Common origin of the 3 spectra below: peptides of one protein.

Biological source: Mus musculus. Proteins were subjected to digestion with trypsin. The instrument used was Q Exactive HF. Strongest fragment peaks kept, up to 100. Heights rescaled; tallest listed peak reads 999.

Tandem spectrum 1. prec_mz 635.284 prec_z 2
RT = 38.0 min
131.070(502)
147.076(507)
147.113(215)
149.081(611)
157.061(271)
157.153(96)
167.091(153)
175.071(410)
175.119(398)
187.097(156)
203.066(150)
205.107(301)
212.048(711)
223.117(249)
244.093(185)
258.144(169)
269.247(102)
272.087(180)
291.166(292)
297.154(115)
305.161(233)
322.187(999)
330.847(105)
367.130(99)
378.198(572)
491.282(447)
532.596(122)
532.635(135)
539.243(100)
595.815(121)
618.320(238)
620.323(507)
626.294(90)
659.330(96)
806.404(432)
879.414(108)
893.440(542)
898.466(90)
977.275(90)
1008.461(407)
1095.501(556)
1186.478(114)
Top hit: SSSDSWELSGSK
Confidence: 0.99
Explained peaks: 147.076 [a_2] | 147.113 [y_1] | 157.061 [b_2-H2O] | 175.071 [b_2] | 203.066 [int(SD)] | 244.093 [b_3-H2O] | 258.144 [int(LSG)] | 291.166 [y_3] | 378.198 [y_4] | 491.282 [y_5] | 539.243 [y_10-H2O++] | 620.323 [y_6] | 806.404 [y_7] | 893.440 [y_8] | 1008.461 [y_9] | 1095.501 [y_10]

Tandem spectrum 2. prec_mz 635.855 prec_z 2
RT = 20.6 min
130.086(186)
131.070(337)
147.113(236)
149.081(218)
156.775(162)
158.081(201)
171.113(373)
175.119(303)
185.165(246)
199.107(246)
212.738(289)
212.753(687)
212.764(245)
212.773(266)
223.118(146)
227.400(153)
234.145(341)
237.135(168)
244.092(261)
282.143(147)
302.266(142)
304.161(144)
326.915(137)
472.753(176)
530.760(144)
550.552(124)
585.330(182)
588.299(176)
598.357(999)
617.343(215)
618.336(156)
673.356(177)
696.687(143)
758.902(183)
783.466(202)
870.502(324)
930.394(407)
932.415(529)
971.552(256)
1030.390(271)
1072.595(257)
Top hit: TPTTSGKPPAVSK
Confidence: 0.99
Explained peaks: 130.086 [y_1-NH3] | 147.113 [y_1] | 171.113 [a_2] | 199.107 [b_2] | 234.145 [y_2] | 282.143 [b_3-H2O] | 585.330 [y_12++] | 598.357 [y_6] | 673.356 [b_7] | 783.466 [y_8] | 870.502 [y_9] | 971.552 [y_10] | 1072.595 [y_11]

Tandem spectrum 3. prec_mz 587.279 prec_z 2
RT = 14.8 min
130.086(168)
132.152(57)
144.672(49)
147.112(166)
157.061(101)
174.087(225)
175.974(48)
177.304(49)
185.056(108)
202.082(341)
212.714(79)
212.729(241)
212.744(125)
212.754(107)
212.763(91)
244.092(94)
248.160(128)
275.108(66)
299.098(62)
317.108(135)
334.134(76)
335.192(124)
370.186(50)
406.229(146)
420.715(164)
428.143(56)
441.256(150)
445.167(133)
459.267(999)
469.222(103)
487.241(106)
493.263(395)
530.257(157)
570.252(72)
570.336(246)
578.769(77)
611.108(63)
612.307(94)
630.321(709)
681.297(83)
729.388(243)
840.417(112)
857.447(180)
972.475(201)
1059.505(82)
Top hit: NSDQVHSASTK
Confidence: 0.99
Explained peaks: 130.086 [y_1-NH3] | 147.112 [y_1] | 174.087 [a_2] | 185.056 [b_2-NH3] | 202.082 [b_2] | 244.092 [int(DQ)] | 248.160 [y_2] | 299.098 [b_3-H2O] | 317.108 [b_3] | 335.192 [y_3] | 406.229 [y_4] | 420.715 [y_8-NH3++] | 428.143 [b_4-NH3] | 445.167 [b_4] | 493.263 [y_5] | 530.257 [y_10++] | 578.769 [prec-NH3++] | 612.307 [y_6-H2O] | 630.321 [y_6] | 681.297 [b_6] | 729.388 [y_7] | 840.417 [y_8-NH3] | 857.447 [y_8] | 972.475 [y_9] | 1059.505 [y_10]

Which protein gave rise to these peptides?
SMC5-SMC6 complex localization factor protein 2 (Slf2, Q6P9P0).

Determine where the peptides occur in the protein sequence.
SSSDSWELSGSK (316-327), NSDQVHSASTK (533-543), TPTTSGKPPAVSK (740-752).

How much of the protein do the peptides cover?
The sequence coverage is 36 of 1278 residues, equal to 3%.